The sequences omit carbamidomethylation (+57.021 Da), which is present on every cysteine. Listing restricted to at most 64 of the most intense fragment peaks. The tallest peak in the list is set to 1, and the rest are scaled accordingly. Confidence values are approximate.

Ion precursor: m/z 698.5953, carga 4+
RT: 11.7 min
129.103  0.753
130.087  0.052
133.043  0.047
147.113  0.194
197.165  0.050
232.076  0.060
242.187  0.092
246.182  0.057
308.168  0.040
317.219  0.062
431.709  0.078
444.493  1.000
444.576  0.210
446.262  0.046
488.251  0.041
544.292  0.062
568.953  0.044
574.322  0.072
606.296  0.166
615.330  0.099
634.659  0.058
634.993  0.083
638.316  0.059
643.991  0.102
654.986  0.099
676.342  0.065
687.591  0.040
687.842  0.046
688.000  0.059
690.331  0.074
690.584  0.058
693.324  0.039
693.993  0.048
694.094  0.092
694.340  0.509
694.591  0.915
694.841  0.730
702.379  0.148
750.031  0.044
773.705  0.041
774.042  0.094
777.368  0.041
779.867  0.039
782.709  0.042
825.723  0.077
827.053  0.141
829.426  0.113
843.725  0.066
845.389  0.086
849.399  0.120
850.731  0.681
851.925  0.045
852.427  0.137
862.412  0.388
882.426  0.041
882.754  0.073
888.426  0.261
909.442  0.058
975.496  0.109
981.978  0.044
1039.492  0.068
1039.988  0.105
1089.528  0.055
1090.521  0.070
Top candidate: KIACAAVDCVKDKNQDLCQQEAVK - confident, 99%
Observed mass: 2790.352 Da | Order not shown by the fragments: C9-V10, K11-Q15
Peak identities:
129.103: y(1)-H2O+
130.087: y(1)-NH3+
133.043: immonium C(cam)
147.113: y(1)+
232.076: int. AC
242.187: b(2)+
246.182: y(2)+
308.168: b(6)++
317.219: y(3)+
431.709: y(7)++
446.262: y(4)+
488.251: y(8)++
544.292: b(5)+
574.322: y(5)+
606.296: b(16)+++
615.330: b(6)+
643.991: b(17)+++
654.986: y(16)+++
693.324: y(17)+++
694.094: prec-H2O++++
694.340: prec-NH3++++
694.591: prec-NH3++++ M+1
694.841: prec-NH3++++ M+2
702.379: y(6)+
750.031: y(19)+++
773.705: y(20)+++
774.042: y(20)+++ M+1
779.867: y(13)-NH3++
782.709: b(20)+++
825.723: b(21)+++
827.053: y(21)+++
829.426: b(8)+
845.389: y(7)-NH3+
849.399: b(22)+++
850.731: y(22)+++
852.427: y(14)++
862.412: y(7)+
882.426: b(23)+++
882.754: b(23)+++ M+1
888.426: y(23)+++
975.496: y(8)+
981.978: y(16)++
1039.492: y(17)++
1039.988: y(17)++ M+1
1090.521: y(9)+

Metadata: The sample was obtained from Homo sapiens. Sample conditions: clinical group: histologically normal; time: fetal; material: ovary; extract: basic reversed-phase peptide fractionation; method: basic reversed-phase fractionation, LTQ Orbitrap Velos; fraction: 14. Enzyme: trypsin. Fragmentation technique: HCD.